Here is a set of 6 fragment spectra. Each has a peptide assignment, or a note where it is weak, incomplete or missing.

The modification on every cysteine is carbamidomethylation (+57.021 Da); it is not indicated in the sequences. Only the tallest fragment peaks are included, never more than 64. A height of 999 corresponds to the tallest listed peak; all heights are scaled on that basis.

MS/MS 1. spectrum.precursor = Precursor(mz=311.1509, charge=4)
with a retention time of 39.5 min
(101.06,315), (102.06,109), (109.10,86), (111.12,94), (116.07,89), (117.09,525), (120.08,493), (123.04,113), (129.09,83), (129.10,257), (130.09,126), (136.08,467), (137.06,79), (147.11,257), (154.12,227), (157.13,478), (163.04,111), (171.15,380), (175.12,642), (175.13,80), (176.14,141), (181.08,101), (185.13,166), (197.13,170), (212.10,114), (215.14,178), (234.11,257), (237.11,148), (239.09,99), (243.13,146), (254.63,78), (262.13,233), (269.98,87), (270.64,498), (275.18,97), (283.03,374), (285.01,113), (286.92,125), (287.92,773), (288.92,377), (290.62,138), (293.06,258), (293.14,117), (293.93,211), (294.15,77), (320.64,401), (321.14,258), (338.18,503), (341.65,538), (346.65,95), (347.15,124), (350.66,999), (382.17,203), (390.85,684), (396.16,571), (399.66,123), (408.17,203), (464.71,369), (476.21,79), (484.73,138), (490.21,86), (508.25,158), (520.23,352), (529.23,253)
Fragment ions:
mz,ion
175.12,y(1)
338.18,y(2)
157.13,a(2)
136.08,imm(Y)
464.71,y(7)(2+)
520.23,y(8)-H2O(2+)
529.23,y(8)(2+)
408.17,y(6)(2+)
185.13,b(2)
399.66,y(6)-NH3(2+)
102.06,imm(E)
Top candidate: ALELDPNLYR with a calcium ion in place of two protons (+37.947 Da); the site is not settled - highly likely

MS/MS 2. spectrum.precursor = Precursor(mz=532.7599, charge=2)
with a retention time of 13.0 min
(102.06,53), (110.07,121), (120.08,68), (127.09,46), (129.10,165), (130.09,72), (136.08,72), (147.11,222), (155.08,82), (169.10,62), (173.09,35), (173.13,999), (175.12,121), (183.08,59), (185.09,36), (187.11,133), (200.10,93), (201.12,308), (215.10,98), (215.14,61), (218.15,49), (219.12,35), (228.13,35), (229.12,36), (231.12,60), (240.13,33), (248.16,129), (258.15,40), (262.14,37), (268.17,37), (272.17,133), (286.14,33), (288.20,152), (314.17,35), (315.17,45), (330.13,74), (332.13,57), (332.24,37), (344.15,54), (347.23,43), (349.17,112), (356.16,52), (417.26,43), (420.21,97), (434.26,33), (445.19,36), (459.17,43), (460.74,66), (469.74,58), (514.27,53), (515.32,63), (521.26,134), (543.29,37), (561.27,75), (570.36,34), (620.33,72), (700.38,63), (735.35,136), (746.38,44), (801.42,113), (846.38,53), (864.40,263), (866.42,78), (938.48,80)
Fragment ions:
mz,ion
173.13,a(2)
201.12,b(2)
864.40,y(8)
147.11,y(1)
129.10,y(1)-H2O
735.35,y(7)
521.26,y(5)
187.11,internal DV-CO
349.17,y(3)
215.10,internal DV
420.21,y(4)
155.08,internal TA-H2O
620.33,y(6)
130.09,y(1)-NH3
344.15,internal EDV
846.38,y(8)-H2O
102.06,imm(E)
262.14,y(2)
445.19,b(4)
173.09,internal TA
Top candidate: SLEDVTASDK - almost certain

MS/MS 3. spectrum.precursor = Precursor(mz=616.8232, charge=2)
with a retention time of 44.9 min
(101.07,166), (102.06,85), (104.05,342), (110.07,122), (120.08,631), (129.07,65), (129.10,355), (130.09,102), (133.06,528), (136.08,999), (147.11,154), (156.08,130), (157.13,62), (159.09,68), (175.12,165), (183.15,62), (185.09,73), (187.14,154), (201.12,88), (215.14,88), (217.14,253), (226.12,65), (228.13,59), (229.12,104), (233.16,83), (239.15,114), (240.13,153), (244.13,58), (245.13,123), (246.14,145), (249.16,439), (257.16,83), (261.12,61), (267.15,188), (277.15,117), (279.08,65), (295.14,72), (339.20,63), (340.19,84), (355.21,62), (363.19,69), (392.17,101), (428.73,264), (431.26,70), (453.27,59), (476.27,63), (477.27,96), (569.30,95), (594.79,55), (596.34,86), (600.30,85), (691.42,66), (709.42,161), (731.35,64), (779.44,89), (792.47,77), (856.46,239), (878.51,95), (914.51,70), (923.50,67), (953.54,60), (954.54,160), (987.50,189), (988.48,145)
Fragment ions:
mz,ion
133.06,y(1)
104.05,imm(M)
428.73,b(7)(2+)
856.46,b(7)
987.50,b(8)
101.07,imm(Q)
709.42,b(6)
240.13,b(2)-NH3
246.14,y(2)
239.15,b(2)-H2O
229.12,y(2)-NH3
392.17,internal LM[Oxidation]M
596.34,b(5)
600.30,internal PELLM[Oxidation]
102.06,imm(E)
340.19,internal PEL
257.16,b(2)
923.50,b(8)-CH4SO
691.42,b(6)-H2O
731.35,internal PELLM[Oxidation]M
355.21,b(6)(2+)
228.13,y(2)-H2O
453.27,internal PELL
Top candidate: KQPELLM[Oxidation]MLN - almost certain

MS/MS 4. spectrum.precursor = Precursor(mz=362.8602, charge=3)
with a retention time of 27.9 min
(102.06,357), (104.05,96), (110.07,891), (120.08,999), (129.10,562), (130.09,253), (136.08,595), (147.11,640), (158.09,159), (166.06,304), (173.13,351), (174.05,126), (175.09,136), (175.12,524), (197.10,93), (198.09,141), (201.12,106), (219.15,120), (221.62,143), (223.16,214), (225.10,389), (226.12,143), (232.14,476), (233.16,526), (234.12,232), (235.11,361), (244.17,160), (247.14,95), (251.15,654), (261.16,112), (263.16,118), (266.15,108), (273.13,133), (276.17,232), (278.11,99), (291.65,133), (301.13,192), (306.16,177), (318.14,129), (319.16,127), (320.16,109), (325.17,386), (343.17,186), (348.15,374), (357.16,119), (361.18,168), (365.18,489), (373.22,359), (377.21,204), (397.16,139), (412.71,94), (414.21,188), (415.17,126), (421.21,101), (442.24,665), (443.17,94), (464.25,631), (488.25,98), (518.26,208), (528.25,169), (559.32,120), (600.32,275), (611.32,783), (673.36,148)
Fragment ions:
mz,ion
110.07,imm(H)
442.24,y(4)-H2O
251.15,b(2)
136.08,imm(Y)
175.12,y(1)
325.17,y(8)(3+)
276.17,y(2)
223.16,a(2)
377.21,y(3)
414.21,b(3)
528.25,b(4)
158.09,y(1)-NH3
673.36,y(6)
221.62,y(4)-H2O(2+)
559.32,y(5)
Top candidate: LHYNVT[Dehydrated]TTR - highly likely

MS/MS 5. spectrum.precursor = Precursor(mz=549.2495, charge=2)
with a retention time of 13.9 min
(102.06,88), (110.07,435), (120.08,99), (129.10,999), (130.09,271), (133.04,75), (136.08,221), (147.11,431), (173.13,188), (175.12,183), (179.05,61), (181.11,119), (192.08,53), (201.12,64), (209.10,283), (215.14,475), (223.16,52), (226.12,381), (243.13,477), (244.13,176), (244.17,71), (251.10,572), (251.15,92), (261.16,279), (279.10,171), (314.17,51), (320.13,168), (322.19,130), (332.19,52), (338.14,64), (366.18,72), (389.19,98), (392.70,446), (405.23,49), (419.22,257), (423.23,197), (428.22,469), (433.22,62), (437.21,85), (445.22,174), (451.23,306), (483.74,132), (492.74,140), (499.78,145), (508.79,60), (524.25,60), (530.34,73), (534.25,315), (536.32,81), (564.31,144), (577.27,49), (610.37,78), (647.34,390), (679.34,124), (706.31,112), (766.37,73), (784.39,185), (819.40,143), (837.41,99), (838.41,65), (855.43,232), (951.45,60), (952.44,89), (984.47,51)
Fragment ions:
mz,ion
129.10,y(1)-H2O
251.10,a(2)
147.11,y(1)
261.16,y(2)
130.09,y(1)-NH3
136.08,imm(Y)
244.13,y(2)-NH3
445.22,y(3)-H2O
279.10,b(2)
819.40,y(6)
706.31,y(5)
Top candidate: DYIDQW[Oxidation]NK - more likely than not

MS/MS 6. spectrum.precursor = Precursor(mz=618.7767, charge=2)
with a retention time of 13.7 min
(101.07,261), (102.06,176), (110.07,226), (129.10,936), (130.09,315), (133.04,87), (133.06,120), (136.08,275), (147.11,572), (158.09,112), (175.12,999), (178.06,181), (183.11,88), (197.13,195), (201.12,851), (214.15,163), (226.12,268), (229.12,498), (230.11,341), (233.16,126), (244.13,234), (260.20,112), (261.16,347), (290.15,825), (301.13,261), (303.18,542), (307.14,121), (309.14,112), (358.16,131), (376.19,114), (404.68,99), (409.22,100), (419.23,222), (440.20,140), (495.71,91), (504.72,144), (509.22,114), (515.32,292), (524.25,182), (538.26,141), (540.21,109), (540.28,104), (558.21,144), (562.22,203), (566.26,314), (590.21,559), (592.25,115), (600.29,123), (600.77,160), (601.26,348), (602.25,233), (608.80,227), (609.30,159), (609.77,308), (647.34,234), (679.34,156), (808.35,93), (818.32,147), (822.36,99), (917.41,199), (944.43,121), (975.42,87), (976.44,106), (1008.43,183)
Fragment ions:
mz,ion
129.10,y(1)-H2O
201.12,a(2)
147.11,y(1)
229.12,b(2)
261.16,y(2)
130.09,y(1)-NH3
566.26,b(5)
609.77,parent-H2O(2+)
244.13,y(2)-NH3
110.07,imm(H)
419.23,y(4)
1008.43,y(9)
102.06,imm(E)
679.34,b(6)
818.32,b(7)
504.72,y(9)(2+)
558.21,y(5)
538.26,a(5)
440.20,y(8)(2+)
358.16,b(3)
540.21,y(5)-H2O
404.68,y(7)(2+)
808.35,y(7)
495.71,y(9)-H2O(2+)
Top candidate: DLEAHIDSANK and an aluminium ion in place of three protons (+23.958 Da), position not fixed by the fragments - highly likely

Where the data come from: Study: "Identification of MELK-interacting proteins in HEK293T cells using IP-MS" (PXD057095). Sample species: Homo sapiens. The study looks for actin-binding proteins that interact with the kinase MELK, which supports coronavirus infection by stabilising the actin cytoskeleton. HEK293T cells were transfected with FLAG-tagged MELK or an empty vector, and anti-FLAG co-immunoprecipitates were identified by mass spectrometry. Conditions of this sample: strain: HEK293T; material: cell lysate; extract: anti-FLAG immunoprecipitate, 3×FLAG peptide eluate; time: 48 h after transfection. The proteins had been digested by trypsin. Spectra from Q Exactive HF, fragmentation method HCD.